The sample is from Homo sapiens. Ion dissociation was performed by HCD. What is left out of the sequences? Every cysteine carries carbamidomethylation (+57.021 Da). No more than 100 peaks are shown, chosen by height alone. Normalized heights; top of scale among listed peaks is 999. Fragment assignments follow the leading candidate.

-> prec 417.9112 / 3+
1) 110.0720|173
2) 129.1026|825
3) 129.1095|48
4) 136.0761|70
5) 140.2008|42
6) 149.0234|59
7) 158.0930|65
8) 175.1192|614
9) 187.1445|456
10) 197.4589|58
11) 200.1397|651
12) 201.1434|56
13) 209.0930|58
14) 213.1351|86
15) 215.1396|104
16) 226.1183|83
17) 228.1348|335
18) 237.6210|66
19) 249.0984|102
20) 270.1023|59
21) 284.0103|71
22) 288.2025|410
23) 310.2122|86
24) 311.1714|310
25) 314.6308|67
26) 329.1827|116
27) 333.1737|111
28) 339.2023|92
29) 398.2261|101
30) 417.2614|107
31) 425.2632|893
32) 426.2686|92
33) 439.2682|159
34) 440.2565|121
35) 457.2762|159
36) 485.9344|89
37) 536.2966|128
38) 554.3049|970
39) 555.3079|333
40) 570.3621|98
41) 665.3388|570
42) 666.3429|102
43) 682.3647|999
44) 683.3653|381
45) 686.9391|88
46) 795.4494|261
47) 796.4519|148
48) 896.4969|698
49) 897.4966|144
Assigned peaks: 175.1192 is y1 +R, 288.2025 is y2 +L, 425.2632 is y3 +H, 213.1351 is y3^2+, 554.3049 is y4 +E, 682.3647 is y5 +Q, 795.4494 is y6 +L, 398.2261 is y6^2+, 896.4969 is y7 +T, 457.2762 is b4, 570.3621 is b5 +L, 158.0930 is y1-NH3, 536.2966 is y4-H2O, 665.3388 is y5-NH3, 333.1737 is y5-NH3^2+, 226.1183 is b2-NH3, 339.2023 is b3-NH3, 439.2682 is b4-H2O, 187.1445 is int LT-CO, 200.1397 is int NL-CO, 215.1396 is int LT, 228.1348 is int NL, 311.1714 is int NLT-H2O, 329.1827 is int NLT, 110.0720 is immonium H, 201.1434 is int NL-CO M+1, 426.2686 is y3 M+1, 555.3079 is y4 M+1, 666.3429 is y5-NH3 M+1, 683.3653 is y5 M+1, 796.4519 is y6 M+1, 897.4966 is y7 M+1
Best hit: KNLTLQEHLR
P(correct): 99%
PTMs: none
Elemental formula: C54H94N18O16
Protein match: Centrosomal protein of 85 kDa (CEP85, Q6P2H3)
Taxon: Homo sapiens
Residues the ladder does not order: K1-L3